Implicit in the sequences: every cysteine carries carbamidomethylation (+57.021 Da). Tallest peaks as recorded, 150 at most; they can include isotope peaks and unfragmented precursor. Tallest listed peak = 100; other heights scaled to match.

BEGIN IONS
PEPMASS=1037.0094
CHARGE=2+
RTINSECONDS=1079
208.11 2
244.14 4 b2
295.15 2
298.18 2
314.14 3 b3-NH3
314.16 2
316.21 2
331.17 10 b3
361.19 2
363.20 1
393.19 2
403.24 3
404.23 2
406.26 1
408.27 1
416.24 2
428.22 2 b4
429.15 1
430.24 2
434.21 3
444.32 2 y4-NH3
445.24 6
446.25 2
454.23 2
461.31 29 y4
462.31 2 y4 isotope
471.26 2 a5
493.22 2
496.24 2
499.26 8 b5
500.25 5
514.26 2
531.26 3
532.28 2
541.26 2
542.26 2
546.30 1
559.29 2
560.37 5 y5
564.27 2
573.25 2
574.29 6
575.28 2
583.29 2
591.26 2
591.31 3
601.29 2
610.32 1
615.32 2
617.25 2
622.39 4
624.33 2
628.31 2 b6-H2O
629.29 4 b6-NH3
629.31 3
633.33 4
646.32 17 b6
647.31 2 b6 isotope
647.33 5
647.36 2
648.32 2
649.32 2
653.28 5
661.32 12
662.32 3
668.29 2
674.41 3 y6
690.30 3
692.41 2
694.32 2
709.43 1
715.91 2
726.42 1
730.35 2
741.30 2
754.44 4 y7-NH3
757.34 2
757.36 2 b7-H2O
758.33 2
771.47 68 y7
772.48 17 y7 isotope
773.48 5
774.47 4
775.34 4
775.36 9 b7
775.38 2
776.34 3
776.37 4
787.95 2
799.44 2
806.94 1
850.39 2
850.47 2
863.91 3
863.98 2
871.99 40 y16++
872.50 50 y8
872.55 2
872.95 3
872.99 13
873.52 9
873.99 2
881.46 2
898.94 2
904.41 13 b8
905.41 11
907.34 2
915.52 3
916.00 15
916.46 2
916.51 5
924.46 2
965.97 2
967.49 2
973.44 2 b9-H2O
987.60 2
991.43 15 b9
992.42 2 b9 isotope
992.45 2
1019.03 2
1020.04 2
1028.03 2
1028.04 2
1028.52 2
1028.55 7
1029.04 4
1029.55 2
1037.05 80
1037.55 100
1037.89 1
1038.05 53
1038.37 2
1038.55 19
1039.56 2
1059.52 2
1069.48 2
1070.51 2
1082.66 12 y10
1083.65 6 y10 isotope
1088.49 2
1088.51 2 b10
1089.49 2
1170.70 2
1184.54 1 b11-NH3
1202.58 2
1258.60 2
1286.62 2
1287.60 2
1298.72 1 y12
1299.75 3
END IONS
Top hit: NESPAFEESPLTPNVSNLK
Chance of being right: 0.99
Close rivals: none found
Mods: none; Formula: C90H141N23O33; Theoretical neutral mass: 2072.0062 Da; Error: -0.9 ppm; Share of listed intensity explained: 38%; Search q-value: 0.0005; Precursor neutral mass: 2072.004 Da

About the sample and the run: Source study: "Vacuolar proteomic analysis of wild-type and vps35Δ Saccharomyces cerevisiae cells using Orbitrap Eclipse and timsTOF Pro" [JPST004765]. The sample analysed here came from Saccharomyces cerevisiae. Conditions of this sample: strain: BY4741; material: isolated vacuoles; genotype: vps35 deletion; time: stationary phase. Digest: trypsin. Expect fragment mass errors of up to 0.5 m/z.